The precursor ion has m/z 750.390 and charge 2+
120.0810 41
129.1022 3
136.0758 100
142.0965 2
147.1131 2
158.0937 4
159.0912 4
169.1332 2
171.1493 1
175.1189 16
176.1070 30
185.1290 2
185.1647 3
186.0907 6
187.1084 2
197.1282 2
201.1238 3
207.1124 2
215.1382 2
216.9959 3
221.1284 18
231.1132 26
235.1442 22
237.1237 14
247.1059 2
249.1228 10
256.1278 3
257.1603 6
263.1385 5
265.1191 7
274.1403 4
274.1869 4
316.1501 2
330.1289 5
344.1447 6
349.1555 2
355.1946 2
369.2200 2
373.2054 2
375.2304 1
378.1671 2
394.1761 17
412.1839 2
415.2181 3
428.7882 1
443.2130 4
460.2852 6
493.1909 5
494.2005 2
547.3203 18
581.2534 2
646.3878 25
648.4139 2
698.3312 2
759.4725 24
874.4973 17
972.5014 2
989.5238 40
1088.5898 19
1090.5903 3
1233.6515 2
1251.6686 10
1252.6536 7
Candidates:
1) FTYVDDIVSSVVR (0.99)
Modifications: none
Formula: C68H106N16O22
Monoisotopic mass: 1498.7668 Da
Explained intensity: 84%
Observed mass: 1498.765 Da
Stretches of unproven order: F1-T2, S10-V11
Fragment ions:
120.0810: immonium F
136.0758: immonium Y
158.0937: y1-NH3
175.1189: y1
187.1084: int(VS)
221.1284: a2
231.1132: b2-H2O
235.1442: int(YV-CO)
237.1237: int(TY-CO)
247.1059: int(TY-H2O)
249.1228: b2
256.1278: int(VSS-H2O)
257.1603: y2-NH3
263.1385: int(YV)
265.1191: int(TY)
274.1403: int(VSS)
274.1869: y2
330.1289: int(VDD)
344.1447: int(DDI)
373.2054: int(VSSV)
378.1671: int(YVD)
394.1761: b3-H2O
412.1839: b3
415.2181: int(DIVS)
443.2130: int(VDDI)
460.2852: y4
493.1909: int(YVDD)
547.3203: y5
646.3878: y6
759.4725: y7
874.4973: y8
972.5014: y9-NH3
989.5238: y9
1088.5898: y10
1233.6515: y11-H2O
1251.6686: y11

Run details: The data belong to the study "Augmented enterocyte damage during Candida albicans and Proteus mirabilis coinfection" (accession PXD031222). The study's record names Candida albicans and Proteus mirabilis HI4320. Sample conditions: strain: HI4320; medium: KBM cell culture medium; treatment: none (unconditioned medium); time: 5 h. Proteins were subjected to digestion with trypsin. Measurements were performed with Q Exactive HF as the instrument.